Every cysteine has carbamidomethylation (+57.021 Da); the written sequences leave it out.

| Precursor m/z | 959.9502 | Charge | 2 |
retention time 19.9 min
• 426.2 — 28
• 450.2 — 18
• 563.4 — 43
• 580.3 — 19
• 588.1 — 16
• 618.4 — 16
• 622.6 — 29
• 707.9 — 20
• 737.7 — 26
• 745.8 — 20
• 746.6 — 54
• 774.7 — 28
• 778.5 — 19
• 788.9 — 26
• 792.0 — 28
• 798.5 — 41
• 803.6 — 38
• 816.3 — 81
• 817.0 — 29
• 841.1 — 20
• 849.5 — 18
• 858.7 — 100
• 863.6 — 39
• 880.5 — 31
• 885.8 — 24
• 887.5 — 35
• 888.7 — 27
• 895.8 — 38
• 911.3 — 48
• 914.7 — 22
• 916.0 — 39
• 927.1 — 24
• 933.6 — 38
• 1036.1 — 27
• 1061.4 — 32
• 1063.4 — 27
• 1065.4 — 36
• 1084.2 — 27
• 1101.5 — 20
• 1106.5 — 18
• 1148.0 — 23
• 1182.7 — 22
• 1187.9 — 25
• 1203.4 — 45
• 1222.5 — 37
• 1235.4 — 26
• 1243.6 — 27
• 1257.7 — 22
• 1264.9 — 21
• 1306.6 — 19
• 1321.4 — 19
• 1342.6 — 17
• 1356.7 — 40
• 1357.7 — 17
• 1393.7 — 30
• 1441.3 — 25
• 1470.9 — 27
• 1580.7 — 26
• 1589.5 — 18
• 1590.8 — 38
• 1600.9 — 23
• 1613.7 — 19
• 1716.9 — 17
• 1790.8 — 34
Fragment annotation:
y4: 450.2
y5 +L: 563.4
y9: 933.6
y15 2+: 816.3
y16 +C: 1790.8
y16 2+: 895.8
b3 +KCH: 426.2
b11: 1243.6
b11 2+: 622.6
b12 +I: 1356.7
b14 +LM: 1600.9
b15 2+ +D: 858.7
b7-H2O: 911.3
b12 isotope: 1357.7
Shortlist:
- KCHTCQNGGTVILMDGK, very high
Calculated monoisotopic mass: 1917.8859 Da | Explained intensity: 30% | Bonds covered: 9 of 16 | Source protein: Complement component C9 (C9, P02748) | Protein's organism: Homo sapiens | Neutral mass: 1917.886 Da | Order not shown by the fragments: T4-G8, G9-V11, G16-K17

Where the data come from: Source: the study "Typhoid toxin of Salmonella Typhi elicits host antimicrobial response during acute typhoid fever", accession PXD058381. The biological material was derived from Homo sapiens. Sample conditions: material: blood plasma, immunodepleted of 14 abundant proteins. Enzyme used for proteolysis: trypsin. Mass spectrometer LTQ Orbitrap Elite, fragmentation CID. The fragment scans are low resolution (about ±0.5 m/z).